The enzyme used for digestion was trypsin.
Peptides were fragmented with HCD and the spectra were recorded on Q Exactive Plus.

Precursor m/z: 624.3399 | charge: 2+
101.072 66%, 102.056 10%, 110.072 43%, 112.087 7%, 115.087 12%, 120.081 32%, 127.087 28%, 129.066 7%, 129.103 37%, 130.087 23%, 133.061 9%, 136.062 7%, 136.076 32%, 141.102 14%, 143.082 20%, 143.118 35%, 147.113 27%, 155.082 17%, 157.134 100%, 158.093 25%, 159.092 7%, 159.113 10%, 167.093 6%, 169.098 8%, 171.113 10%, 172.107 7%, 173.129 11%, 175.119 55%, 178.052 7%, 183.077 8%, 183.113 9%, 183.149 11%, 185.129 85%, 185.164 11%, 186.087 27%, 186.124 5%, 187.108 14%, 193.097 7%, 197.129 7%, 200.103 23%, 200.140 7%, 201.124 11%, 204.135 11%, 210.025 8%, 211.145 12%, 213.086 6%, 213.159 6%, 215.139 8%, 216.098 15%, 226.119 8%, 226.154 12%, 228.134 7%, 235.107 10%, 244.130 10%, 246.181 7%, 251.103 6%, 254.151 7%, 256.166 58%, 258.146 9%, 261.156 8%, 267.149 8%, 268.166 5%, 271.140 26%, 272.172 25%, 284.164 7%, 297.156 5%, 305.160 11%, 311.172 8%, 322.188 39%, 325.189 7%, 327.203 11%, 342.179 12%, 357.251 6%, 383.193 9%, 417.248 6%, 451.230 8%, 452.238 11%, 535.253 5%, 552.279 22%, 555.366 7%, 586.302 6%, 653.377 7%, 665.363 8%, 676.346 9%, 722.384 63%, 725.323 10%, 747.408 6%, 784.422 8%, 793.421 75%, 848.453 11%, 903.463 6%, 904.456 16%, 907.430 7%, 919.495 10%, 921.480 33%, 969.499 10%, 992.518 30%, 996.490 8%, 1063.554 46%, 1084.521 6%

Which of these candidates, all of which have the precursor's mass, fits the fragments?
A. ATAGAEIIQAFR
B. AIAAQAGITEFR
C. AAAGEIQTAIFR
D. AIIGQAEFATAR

Option B. b and y ions that find a matching peak: 3 for A, 13 for B, 4 for C and 4 for D.

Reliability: 99%
What each peak is:
- y1, 175.119
- y2, 322.188
- y3, 451.230
- y4, 552.279
- y5, 665.363
- y6, 722.384
- y7, 793.421
- y8, 921.480
- y9, 992.518
- y10, 1063.554
- b2, 185.129
- b3, 256.166
- b4, 327.203
- y1-NH3, 158.093
- y2-NH3, 305.160
- y4-NH3, 535.253
- y8-H2O, 903.463
- y8-NH3, 904.456
- y8-H2O(2+), 452.238
- a2, 157.134
- internal AA-CO, 115.087
- internal AG, 129.066
- internal AA, 143.082
- internal GI-CO, 143.118
- internal GI, 171.113
- internal AQ-CO, 172.107
- internal IT-H2O, 197.129
- internal AQ, 200.103
- internal IT, 215.139
- internal AAQ, 271.140
- internal AAQA, 342.179
- Q immonium, 101.072
- E immonium, 102.056
- R-NH3 immonium, 112.087
- F immonium, 120.081